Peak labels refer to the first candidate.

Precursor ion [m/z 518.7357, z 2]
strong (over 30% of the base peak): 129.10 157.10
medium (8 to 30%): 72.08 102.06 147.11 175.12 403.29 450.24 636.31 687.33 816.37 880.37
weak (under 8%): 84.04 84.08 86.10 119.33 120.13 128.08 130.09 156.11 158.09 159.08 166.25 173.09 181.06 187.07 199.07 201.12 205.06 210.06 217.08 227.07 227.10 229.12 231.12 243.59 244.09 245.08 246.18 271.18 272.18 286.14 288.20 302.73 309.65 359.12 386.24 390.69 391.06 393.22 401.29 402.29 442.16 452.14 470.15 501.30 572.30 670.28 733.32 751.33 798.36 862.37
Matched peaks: immonium V (72.08), immonium E-H2O (84.04), immonium K-NH3 (84.08), immonium E (102.06), a2 (129.10), y1-NH3 (130.09), y1 (147.11), b2 (157.10), internal GE-CO (159.08), internal GE (187.07), internal VE-CO (201.12), internal GM[Oxidation] (205.06), internal ED-CO (217.08), internal ED-H2O (227.07), internal VE (229.12), internal GEG (244.09), internal ED (245.08), y2 (246.18), b3 (286.14), y6-H2O^2+ (309.65), internal DGEG (359.12), y4-CH4SO (386.24), y3 (393.22), y4 (450.24), y6-CH4SO (572.30), y6 (636.31), y7-CH4SO (687.33), y7-H2O (733.32), y7 (751.33), y8-CH4SO (816.37), y8-H2O (862.37), y8 (880.37)
Candidates, best first:
- GVEDGEGM[Oxidation]VK - 99%
PTMs: oxidation on M8
Theoretical neutral mass: 1035.4543 Da
Error: +2.5 ppm
Matched intensity: 75%
Protein: Myosin, essential light chain (mlc-3, P53014)
Position in protein: 127-136
Taxon: Caenorhabditis elegans
Neutral mass: 1035.457 Da
Order taken from the database: G1-V2, G5-E6

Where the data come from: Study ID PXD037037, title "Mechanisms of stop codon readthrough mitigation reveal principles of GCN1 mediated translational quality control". Species in the dataset: Caenorhabditis elegans and Homo sapiens. Peptides were produced with trypsin as the protease. The spectra come from Q Exactive HF, and fragmentation was by HCD.